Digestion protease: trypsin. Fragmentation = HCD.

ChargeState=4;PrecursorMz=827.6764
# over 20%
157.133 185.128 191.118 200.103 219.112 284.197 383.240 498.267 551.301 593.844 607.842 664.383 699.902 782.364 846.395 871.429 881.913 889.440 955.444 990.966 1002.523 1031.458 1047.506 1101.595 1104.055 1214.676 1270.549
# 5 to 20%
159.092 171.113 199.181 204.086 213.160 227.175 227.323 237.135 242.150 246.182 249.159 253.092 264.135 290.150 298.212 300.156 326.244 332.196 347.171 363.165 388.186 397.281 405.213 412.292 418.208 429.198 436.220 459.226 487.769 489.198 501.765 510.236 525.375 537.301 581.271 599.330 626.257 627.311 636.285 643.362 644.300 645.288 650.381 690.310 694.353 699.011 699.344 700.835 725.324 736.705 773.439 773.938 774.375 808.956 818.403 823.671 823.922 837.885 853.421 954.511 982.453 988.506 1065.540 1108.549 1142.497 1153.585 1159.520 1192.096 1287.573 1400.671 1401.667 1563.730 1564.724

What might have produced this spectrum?
  LGEENFKALVLIAFAQYLQQC(+57.02)PFEDHVK - 99%

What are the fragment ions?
[(157.133, "AL-CO internal"), (171.113, "b2"), (185.128, "AL internal"), (191.118, "AF-CO internal"), (199.181, "LI-CO internal"), (200.103, "AQ internal"), (213.160, "LV internal"), (219.112, "AF internal"), (227.175, "LI internal"), (237.135, "HV internal"), (242.150, "LQ internal"), (246.182, "y2"), (253.092, "DH internal"), (284.197, "ALV internal"), (290.150, "AFA internal"), (298.212, "LIA internal"), (300.156, "b3"), (326.244, "LVL internal"), (332.196, "IAF internal"), (347.171, "FAQ internal"), (363.165, "AQY internal"), (383.240, "y3"), (397.281, "ALVL internal"), (405.213, "QYL internal"), (412.292, "KALV internal"), (418.208, "AFAQ internal"), (429.198, "b4"), (436.220, "y7^2"), (489.198, "PFED internal"), (498.267, "y4"), (501.765, "b9^2"), (510.236, "FAQY internal"), (551.301, "b10^2"), (599.330, "b11-NH3^2"), (607.842, "b11^2"), (626.257, "PFEDH internal"), (627.311, "y5"), (644.300, "y10^2"), (664.383, "b12^2"), (690.310, "b6"), (699.902, "b13^2"), (700.835, "y11^2"), (725.324, "PFEDHV internal"), (773.439, "b14^2"), (773.938, "b14^2 iso1"), (774.375, "y6"), (782.364, "y12^2"), (808.956, "b15^2"), (818.403, "b7"), (837.885, "y13-NH3^2"), (846.395, "y13^2"), (853.421, "y7-H2O"), (871.429, "y7"), (881.913, "y14^2"), (889.440, "b8"), (954.511, "b17^2"), (955.444, "y15^2"), (982.453, "y16-NH3^2"), (990.966, "y16^2"), (1002.523, "b9"), (1031.458, "y8"), (1047.506, "y17^2"), (1065.540, "y27^3"), (1101.595, "b10"), (1104.055, "y18^2"), (1142.497, "y9-NH3"), (1153.585, "y19^2"), (1159.520, "y9"), (1214.676, "b11"), (1270.549, "y10-NH3"), (1287.573, "y10"), (1400.671, "y11"), (1401.667, "y11 iso1"), (1563.730, "y12"), (1564.724, "y12 iso1")]

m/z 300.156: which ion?
m/z 300.156 is assigned as b3, that is, the first 3 residues (LGE), charge 1+.

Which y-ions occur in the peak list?
y2, y3, y4, y5, y6, y7, y8, y9, y10, y11, y12, y13, y14, y15, y16, y17, y18, y19 and y27.

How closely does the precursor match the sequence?
Taking 827.6760 as the calculated m/z, the error equals +0.5 ppm.

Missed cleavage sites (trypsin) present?
Count: 1. Location: after K7.